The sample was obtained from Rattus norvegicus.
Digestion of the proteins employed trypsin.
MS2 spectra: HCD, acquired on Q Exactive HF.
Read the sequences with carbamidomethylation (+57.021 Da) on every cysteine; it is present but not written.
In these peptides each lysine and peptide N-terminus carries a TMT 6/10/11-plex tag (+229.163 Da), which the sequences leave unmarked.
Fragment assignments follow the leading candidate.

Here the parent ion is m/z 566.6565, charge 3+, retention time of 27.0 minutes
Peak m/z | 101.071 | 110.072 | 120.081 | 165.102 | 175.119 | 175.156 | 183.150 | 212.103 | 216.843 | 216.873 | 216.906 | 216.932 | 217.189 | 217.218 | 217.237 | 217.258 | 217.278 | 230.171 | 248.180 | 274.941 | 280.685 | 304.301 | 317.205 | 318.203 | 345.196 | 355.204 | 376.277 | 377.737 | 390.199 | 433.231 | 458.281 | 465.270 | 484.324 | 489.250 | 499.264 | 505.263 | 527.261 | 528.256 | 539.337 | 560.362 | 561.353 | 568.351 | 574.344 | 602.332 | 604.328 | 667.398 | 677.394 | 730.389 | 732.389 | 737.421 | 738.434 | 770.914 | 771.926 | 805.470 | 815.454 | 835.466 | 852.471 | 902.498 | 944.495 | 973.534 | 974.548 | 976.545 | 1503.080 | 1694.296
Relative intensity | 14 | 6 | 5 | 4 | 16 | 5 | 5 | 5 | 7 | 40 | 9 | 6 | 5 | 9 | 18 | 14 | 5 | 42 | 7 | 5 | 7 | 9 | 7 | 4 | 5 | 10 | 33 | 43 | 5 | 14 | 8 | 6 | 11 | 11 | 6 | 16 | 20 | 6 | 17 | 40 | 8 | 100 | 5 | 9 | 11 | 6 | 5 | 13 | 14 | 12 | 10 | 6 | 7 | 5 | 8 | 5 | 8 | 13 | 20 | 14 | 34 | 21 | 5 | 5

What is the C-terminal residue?
Residue: arginine (R).

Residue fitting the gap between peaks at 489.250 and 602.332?
Gap of 113.082 observed, consistent with residue mass 113.084 for leucine or isoleucine (L/I).

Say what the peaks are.
175.119 is y1 +R | 484.324 is y4 +PVL | 377.737 is y7²⁺ +GGR | 345.196 is b1 +D | 489.250 is b3 +GS | 602.332 is b4 +L | 730.389 is b5 +Q | 944.495 is b7 +VD | 852.471 is y8-NH3 | 317.205 is a1 | 101.071 is imm(Q) | 230.171 is whole tag

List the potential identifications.
DGSLQVDGGRPVLR
Chance of being right: 0.99
Could also be: none close

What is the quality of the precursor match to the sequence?
Referenced to the computed m/z of 566.6547, the error is +3.1 ppm.

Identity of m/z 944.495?
m/z 944.495 is due to b7, that is, the first 7 residues (DGSLQVD), charge 1+.

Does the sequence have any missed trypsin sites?
No.